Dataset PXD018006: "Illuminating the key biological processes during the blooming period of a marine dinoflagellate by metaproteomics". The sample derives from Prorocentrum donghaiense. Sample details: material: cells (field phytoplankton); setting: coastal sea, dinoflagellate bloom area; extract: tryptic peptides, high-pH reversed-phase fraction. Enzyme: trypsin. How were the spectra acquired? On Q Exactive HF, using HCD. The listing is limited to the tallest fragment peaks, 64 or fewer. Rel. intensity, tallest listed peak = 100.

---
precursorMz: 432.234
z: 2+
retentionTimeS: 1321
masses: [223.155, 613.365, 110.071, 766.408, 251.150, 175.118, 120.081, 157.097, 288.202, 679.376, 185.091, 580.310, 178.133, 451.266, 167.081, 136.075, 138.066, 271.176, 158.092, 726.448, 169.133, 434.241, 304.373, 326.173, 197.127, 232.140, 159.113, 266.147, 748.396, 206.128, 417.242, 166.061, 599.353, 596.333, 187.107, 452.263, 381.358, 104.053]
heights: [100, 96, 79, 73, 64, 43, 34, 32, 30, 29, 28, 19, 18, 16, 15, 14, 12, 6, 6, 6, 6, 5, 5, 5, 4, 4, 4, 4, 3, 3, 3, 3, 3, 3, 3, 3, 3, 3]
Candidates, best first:
1) PSVEYLR (prob. 99%)
From protein: DNA/RNA-binding protein Alba-like domain-containing protein (PCOR1329_LOCUS16347, A0ABN9R0M4)
Observed mass: 862.453 Da
Assigned peaks: 136.075: immonium Y | 157.097: a2 | 158.092: y1-NH3 | 159.113: internal SV-CO | 167.081: b2-H2O | 175.118: y1 | 185.091: b2 | 187.107: internal SV | 266.147: b3-H2O | 271.176: y2-NH3 | 288.202: y2 | 434.241: y3-NH3 | 451.266: y3 | 580.310: y4 | 679.376: y5 | 748.396: y6-H2O | 766.408: y6